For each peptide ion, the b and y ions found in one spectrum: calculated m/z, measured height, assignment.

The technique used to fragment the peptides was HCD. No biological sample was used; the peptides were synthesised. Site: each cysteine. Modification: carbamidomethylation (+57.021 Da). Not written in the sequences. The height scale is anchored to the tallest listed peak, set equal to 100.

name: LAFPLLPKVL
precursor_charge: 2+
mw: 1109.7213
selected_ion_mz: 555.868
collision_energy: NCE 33
m_z: [132.102, 185.128, 231.170, 332.197, 359.265, 390.273, 429.250, 456.318, 463.807, 542.334, 569.402, 655.418, 682.486, 779.539, 926.607, 979.634, 997.644]
h: [7, 52, 8, 8, 6, 73, 4, 100, 24, 5, 30, 4, 18, 69, 12, 2, 5]
assignment: ["y1", "b2", "y2", "b3", "y3", "y7++", "b4", "y4", "y8++", "b5", "y5", "b6", "y6", "y7", "y8", "b9", "y9"]

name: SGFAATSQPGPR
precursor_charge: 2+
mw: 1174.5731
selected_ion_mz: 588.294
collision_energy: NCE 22
m_z: [272.172, 292.129, 329.193, 363.166, 407.214, 426.246, 434.203, 442.733, 516.267, 535.251, 554.305, 622.283, 641.337, 742.384, 750.342, 813.421, 847.394, 884.458, 904.416]
h: [4, 47, 4, 42, 4, 100, 45, 8, 19, 20, 23, 7, 54, 98, 31, 78, 2, 48, 2]
assignment: ["y2", "b3", "y3", "b4", "y8++", "y4", "b5", "y9++", "y10++", "b6", "y5", "b7", "y6", "y7", "b8", "y8", "b9", "y9", "b10"]

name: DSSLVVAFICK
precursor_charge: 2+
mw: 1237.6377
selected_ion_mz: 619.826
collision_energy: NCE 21
m_z: [147.113, 203.066, 290.098, 307.143, 403.182, 418.739, 420.228, 475.281, 502.251, 518.797, 567.296, 601.319, 638.333, 672.356, 737.401, 819.425, 836.470, 932.509, 949.554, 1036.586, 1092.539]
h: [5, 7, 15, 13, 33, 2, 10, 2, 40, 4, 30, 13, 46, 10, 100, 5, 69, 3, 12, 9, 2]
assignment: ["y1", "b2", "b3", "y2", "b4", "y7++", "y3", "y8++", "b5", "y9++", "y4", "b6", "y5", "b7", "y6", "b8", "y7", "b9", "y8", "y9", "b10"]

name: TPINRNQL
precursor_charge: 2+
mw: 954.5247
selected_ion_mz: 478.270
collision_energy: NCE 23
m_z: [132.102, 199.108, 260.160, 312.192, 348.693, 374.203, 379.219, 412.722, 426.235, 427.746, 530.305, 582.336, 644.347, 696.379, 757.432, 824.437, 854.484]
h: [2, 15, 2, 10, 2, 2, 13, 35, 3, 100, 5, 3, 36, 4, 32, 3, 7]
assignment: ["y1", "b2", "y2", "b3", "b6++", "y3", "y6++", "b7++", "b4", "y7++", "y4", "b5", "y5", "b6", "y6", "b7", "y7"]

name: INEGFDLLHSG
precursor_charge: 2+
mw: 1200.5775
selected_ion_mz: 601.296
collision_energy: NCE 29
m_z: [163.071, 228.134, 300.130, 357.177, 413.214, 414.198, 526.298, 544.754, 641.325, 788.394, 789.378, 845.415, 974.458, 1088.501]
h: [2, 100, 91, 22, 37, 3, 42, 5, 61, 34, 11, 99, 96, 62]
assignment: ["y2", "b2", "y3", "b3", "y4", "b4", "y5", "y10++", "y6", "y7", "b7", "y8", "y9", "y10"]

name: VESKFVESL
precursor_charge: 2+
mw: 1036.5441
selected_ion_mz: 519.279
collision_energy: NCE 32
m_z: [132.102, 219.134, 229.118, 316.150, 348.177, 444.245, 447.245, 591.314, 594.313, 690.382, 722.408, 809.440, 819.425, 906.457, 938.483]
h: [85, 100, 76, 10, 6, 13, 4, 65, 6, 24, 9, 76, 25, 15, 37]
assignment: ["y1", "y2", "b2", "b3", "y3", "b4", "y4", "b5", "y5", "b6", "y6", "y7", "b7", "b8", "y8"]

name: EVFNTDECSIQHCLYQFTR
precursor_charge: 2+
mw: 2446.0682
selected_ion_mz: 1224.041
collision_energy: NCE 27
m_z: [175.119, 229.118, 276.167, 376.187, 423.235, 490.230, 551.294, 591.277, 706.304, 714.357, 806.872, 827.441, 835.347, 871.393, 928.906, 979.430, 987.472, 995.378, 1036.452, 1082.410, 1109.986, 1124.531, 1159.520, 1195.494, 1252.589, 1323.552, 1365.673, 1452.705, 1460.611, 1612.736, 1620.642, 1733.726, 1741.778, 1856.805]
h: [25, 12, 21, 9, 28, 5, 35, 10, 13, 41, 14, 26, 9, 46, 18, 35, 64, 6, 53, 6, 71, 100, 13, 13, 78, 6, 22, 29, 20, 23, 9, 11, 21, 10]
assignment: ["y1", "b2", "y2", "b3", "y3", "b4", "y4", "b5", "b6", "y5", "y12++", "y6", "b7", "y13++", "y14++", "y15++", "y7", "b8", "y16++", "b9", "y17++", "y8", "y18++", "b10", "y9", "b11", "y10", "y11", "b12", "y12", "b13", "b14", "y13", "y14"]

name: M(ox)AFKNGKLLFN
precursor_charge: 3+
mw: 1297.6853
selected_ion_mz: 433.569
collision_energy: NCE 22
m_z: [133.061, 219.080, 247.625, 280.129, 366.148, 453.747, 467.279, 494.243, 510.289, 540.814, 576.332, 583.823, 608.286, 665.308, 691.414, 793.403, 805.457]
h: [100, 14, 1, 15, 9, 7, 3, 2, 26, 13, 14, 51, 2, 1, 3, 2, 2]
assignment: ["y1", "b2", "b4++", "y2", "b3", "b8++", "y8++", "b4", "b9++", "y9++", "y10++", "b10++", "b5", "b6", "y6", "b7", "y7"]

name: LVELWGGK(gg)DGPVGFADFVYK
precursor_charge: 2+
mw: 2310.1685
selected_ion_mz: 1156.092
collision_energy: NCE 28
m_z: [147.113, 213.160, 310.176, 342.202, 409.245, 455.286, 556.313, 641.366, 671.340, 698.387, 742.377, 835.912, 889.445, 928.952, 946.467, 997.547, 1099.549, 1112.573, 1142.588, 1199.609, 1314.636, 1556.774, 1670.817]
h: [18, 38, 56, 100, 19, 58, 29, 27, 15, 15, 26, 14, 13, 11, 56, 21, 47, 22, 21, 58, 31, 12, 21]
assignment: ["y1", "b2", "y2", "b3", "y3", "b4", "y4", "b5", "y5", "b6", "y6", "y15++", "y7", "y16++", "y8", "b8", "y19++", "b9", "y10", "y11", "y12", "y13", "y15"]

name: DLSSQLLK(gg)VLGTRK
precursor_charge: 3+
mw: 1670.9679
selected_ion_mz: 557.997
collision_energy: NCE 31
m_z: [229.118, 287.687, 316.150, 404.262, 458.290, 461.283, 514.832, 571.374, 574.367, 635.404, 673.436, 678.920, 722.436, 915.573, 1028.657, 1141.742]
h: [14, 1, 2, 1, 3, 11, 4, 7, 7, 6, 5, 20, 100, 4, 3, 1]
assignment: ["b2", "y5++", "b3", "y3", "y7++", "y4", "y8++", "y9++", "y5", "y10++", "y6", "y11++", "y12++", "y7", "y8", "y9"]

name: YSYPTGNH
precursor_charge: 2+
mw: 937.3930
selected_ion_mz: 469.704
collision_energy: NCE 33
m_z: [156.077, 251.103, 263.124, 270.120, 327.141, 344.656, 428.189, 525.242, 688.305, 775.337]
h: [26, 24, 30, 8, 19, 5, 27, 100, 18, 13]
assignment: ["y1", "b2", "y5++", "y2", "y3", "y6++", "y4", "y5", "y6", "y7"]